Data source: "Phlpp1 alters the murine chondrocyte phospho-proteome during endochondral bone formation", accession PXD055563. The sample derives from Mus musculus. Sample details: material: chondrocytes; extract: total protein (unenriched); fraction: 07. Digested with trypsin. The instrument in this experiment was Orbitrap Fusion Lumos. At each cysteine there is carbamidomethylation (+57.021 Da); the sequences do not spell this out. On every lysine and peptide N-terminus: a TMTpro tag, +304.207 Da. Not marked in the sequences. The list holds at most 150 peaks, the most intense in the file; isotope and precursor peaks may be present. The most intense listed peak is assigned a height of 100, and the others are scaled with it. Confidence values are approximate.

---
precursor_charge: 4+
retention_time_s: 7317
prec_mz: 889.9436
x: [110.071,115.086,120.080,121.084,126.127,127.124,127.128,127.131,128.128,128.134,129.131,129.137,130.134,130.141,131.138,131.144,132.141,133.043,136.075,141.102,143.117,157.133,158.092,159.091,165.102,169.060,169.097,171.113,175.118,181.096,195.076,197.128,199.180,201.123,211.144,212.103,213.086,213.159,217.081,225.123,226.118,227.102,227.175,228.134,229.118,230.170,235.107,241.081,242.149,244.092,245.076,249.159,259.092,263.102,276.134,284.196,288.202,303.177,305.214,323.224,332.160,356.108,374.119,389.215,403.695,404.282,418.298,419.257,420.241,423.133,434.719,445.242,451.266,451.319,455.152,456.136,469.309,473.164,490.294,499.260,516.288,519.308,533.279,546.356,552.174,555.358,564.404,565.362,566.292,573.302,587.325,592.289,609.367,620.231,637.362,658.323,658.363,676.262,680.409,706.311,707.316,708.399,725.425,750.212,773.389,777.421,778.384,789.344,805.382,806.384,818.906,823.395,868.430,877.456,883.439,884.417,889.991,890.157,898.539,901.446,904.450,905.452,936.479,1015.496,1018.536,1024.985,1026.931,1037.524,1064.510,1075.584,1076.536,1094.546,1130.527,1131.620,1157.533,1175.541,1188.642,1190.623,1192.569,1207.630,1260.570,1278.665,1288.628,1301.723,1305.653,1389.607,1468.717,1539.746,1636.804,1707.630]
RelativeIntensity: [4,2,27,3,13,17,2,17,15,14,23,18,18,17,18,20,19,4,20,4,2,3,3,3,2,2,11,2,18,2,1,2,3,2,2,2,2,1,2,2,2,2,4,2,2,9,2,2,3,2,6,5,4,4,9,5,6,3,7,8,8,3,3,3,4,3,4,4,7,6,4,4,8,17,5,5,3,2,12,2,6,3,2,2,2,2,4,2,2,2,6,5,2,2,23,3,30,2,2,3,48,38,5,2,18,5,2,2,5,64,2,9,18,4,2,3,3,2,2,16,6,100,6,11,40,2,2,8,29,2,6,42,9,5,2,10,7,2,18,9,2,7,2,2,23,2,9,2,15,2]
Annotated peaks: 175.118 y1+ +R, 288.202 y2+ +L, 516.288 y4+ +NN, 587.325 y5+ +A, 658.363 y6+ +A, 773.389 y7+ +D, 901.446 y8+ +Q, 1064.510 y9+ +Y, 1192.569 y10+ +Q, 1305.653 y11+ +L, 1468.717 y12+ +Y, 1539.746 y13+ +A, 1636.804 y14+ +P, 818.906 y14++, 420.241 b1+ +D, 592.289 b3+ +GD, 707.316 b4+ +D, 806.384 b5+ +V, 905.452 b6+ +V, 1018.536 b7+ +I, 1131.620 b8+ +I, 1188.642 b9+ +G, 1301.723 b10+ +L, 158.092 y1-NH3+, 499.260 y4-NH3+, 883.439 y8-H2O+, 884.417 y8-NH3+, 1175.541 y10-NH3+, 1288.628 y11-NH3+, 778.384 a5+, 877.456 a6+, 141.102 int(PA-CO), 143.117 int(IG-CO), 169.097 int(PA), 171.113 int(IG), 199.180 int(II-CO), 213.086 int(DP), 213.159 int(VI), 227.175 int(II), 228.134 int(NL), 235.107 int(AY), 242.149 int(LQ), 244.092 int(QD), 276.134 int(FQ), 284.196 int(IIG), 332.160 int(PAY), 389.215 int(LFQ), 445.242 int(PAYL), 573.302 int(PAYLQ), 120.080 immonium F, 136.075 immonium Y, 305.214 cleaved tag, 126.127 tag reporter, 127.124 tag reporter, 127.128 tag reporter, 127.131 tag reporter, 128.128 tag reporter, 128.134 tag reporter, 129.131 tag reporter, 129.137 tag reporter, 130.134 tag reporter, 130.141 tag reporter, 131.138 tag reporter, 131.144 tag reporter, 132.141 tag reporter, 121.084 immonium F iso1
Leading candidate: DGDDVVIIGLFQGDGDPAYLQYQDAANNLR
Probability: 0.99
Mods: only the fixed ones; Precursor error: +0.3 ppm; Explained intensity: 66%; Bond coverage: 22 of 29; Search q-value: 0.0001; Neutral mass: 3555.745 Da